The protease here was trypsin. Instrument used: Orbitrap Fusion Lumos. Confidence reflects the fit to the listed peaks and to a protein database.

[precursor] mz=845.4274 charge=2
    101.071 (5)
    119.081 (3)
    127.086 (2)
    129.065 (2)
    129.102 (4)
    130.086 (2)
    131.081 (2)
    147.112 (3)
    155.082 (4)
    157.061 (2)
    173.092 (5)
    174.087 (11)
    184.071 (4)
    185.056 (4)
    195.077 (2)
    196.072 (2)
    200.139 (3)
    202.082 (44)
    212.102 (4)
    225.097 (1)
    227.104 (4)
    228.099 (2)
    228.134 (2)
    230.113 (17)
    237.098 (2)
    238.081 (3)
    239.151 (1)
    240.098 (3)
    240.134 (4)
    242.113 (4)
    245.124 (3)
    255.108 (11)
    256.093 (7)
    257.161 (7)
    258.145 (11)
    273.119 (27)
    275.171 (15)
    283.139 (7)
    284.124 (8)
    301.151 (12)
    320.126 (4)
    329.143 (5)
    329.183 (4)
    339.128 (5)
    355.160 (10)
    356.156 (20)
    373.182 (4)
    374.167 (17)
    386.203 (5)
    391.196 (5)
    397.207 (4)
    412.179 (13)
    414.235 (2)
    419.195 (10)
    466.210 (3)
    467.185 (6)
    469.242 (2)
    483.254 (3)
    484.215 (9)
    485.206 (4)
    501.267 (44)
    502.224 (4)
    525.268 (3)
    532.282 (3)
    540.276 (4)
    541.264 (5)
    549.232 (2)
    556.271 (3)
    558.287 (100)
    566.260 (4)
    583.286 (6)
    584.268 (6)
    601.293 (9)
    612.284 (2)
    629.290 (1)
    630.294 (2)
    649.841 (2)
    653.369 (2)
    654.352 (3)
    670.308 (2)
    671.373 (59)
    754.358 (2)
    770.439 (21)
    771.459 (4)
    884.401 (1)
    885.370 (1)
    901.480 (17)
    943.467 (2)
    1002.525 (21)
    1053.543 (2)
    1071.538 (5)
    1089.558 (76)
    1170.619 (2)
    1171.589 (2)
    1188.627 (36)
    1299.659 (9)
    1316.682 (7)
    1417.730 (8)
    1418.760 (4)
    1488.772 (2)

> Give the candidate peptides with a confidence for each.
NSATQVSTMVLGPEQK
Certainty: very strong

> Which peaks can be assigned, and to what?
y(1) +K 147.11
y(2) +Q 275.17
y(4) +PE 501.27
y(5) +G 558.29
y(6) +L 671.37
y(7) +V 770.44
y(8) +M 901.48
y(9) +T 1002.53
y(10) +S 1089.56
y(11) +V 1188.63
y(12) +Q 1316.68
y(13) +T 1417.73
y(14) +A 1488.77
b(2) +NS 202.08
b(3) +A 273.12
b(4) +T 374.17
b(5) +Q 502.22
b(6) +V 601.29
y(1)-H2O 129.10
y(1)-NH3 130.09
y(2)-H2O 257.16
y(2)-NH3 258.15
y(3)-H2O 386.20
y(4)-H2O 483.25
y(5)-H2O 540.28
y(5)-NH3 541.26
y(11)-H2O 1170.62
y(12)-NH3 1299.66
y(12)-H2O++ 649.84
b(2)-H2O 184.07
b(2)-NH3 185.06
b(3)-H2O 255.11
b(3)-NH3 256.09
b(4)-H2O 356.16
b(5)-H2O 484.22
b(6)-H2O 583.29
b(6)-NH3 584.27
b(7)-H2O 670.31
a(2) 174.09
a(3) 245.12
internal-GP-CO 127.09
internal-GP 155.08
internal-AT 173.09
internal-QV-CO 200.14
internal-TQ-H2O 212.10
internal-PE 227.10
internal-QV 228.13
internal-TQ 230.11
internal-ATQ-H2O 283.14
internal-GPE 284.12
internal-ATQ 301.15
internal-STM 320.13
internal-TQV 329.18
internal-PEQ 355.16
internal-LGPE 397.21
internal-GPEQ 412.18
internal-VSTM 419.20
Imm-Q 101.07